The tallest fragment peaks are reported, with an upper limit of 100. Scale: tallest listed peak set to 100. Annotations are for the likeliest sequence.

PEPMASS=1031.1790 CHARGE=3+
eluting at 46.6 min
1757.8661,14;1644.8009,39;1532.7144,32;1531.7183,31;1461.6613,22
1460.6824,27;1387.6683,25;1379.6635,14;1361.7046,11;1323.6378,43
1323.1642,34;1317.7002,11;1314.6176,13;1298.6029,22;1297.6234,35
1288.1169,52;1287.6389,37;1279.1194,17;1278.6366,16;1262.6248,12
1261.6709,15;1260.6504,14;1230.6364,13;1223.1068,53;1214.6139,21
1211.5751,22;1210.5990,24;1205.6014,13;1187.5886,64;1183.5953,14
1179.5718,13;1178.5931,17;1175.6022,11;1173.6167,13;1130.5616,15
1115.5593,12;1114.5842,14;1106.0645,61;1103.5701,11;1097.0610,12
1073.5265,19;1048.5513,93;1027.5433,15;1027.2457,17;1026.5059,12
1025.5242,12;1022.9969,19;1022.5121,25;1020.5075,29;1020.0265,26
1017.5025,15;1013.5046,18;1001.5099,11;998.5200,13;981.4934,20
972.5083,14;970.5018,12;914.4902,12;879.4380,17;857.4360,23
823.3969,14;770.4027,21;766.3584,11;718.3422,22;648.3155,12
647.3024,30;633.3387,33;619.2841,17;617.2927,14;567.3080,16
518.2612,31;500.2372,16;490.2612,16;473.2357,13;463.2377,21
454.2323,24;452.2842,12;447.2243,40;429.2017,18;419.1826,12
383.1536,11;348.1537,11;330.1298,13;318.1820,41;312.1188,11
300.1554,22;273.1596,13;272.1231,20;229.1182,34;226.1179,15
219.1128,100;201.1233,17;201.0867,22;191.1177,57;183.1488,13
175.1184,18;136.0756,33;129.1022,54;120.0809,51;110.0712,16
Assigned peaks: b2 = 219.1128, y20++ = 1048.5513, y22++ = 1187.5886, y21++ = 1106.0645, a2 = 191.1177, y1-H2O = 129.1022, y23++ = 1223.1068, immonium F = 120.0809, b3 = 318.1820, b4 = 447.2243, y15 = 1644.8009, y24++ = 1287.6389, y12 = 1297.6234, internal VE = 229.1182, y25++ = 1323.1642, y6 = 633.3387, immonium Y = 136.0756, y14 isotope = 1532.7144, y14 = 1531.7183, b5 = 518.2612, b6 = 647.3024, y13 = 1460.6824, y19++ = 1020.0265, y26++ = 1387.6683, y11 = 1210.5990, y8 = 857.4360, internal VEA = 300.1554, b7 = 718.3422, internal EA = 201.0867, y23-NH3++ = 1214.6139, y4 = 463.2377, y7 = 770.4027, internal AEA = 272.1231, y10 = 1073.5265, internal VEAE = 429.2017, y22-H2O++ = 1178.5931, y2-NH3 = 201.1233, y16++ = 879.4380, y24-NH3++ = 1279.1194, immonium H = 110.0712, y24-H2O++ = 1278.6366, internal GPA = 226.1179, y16 = 1757.8661, internal EAE = 330.1298, y25-NH3++ = 1314.6176, y9 = 970.5018, y21-H2O++ = 1097.0610, internal EAE-H2O = 312.1188, y14++ = 766.3584
Best match: AFVEAEAYDGPALIIAYSHCISHGINMAK (45%) or AFVEAEAYDGPAIIIAYSHCISHGINMAK (45%)
The I/L forms fit the peaks equally well.
Measured neutral mass: 3090.515 Da

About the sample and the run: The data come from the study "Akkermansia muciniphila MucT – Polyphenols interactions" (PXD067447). Sample origin: Akkermansia muciniphila ATCC BAA-835. Experimental condition: strain: MucT (ATCC BAA-835); material: cells; medium: basal medium; treatment: vehicle control; time: 21 h. The proteins were cleaved with trypsin. Setup: Orbitrap Exploris 480, HCD.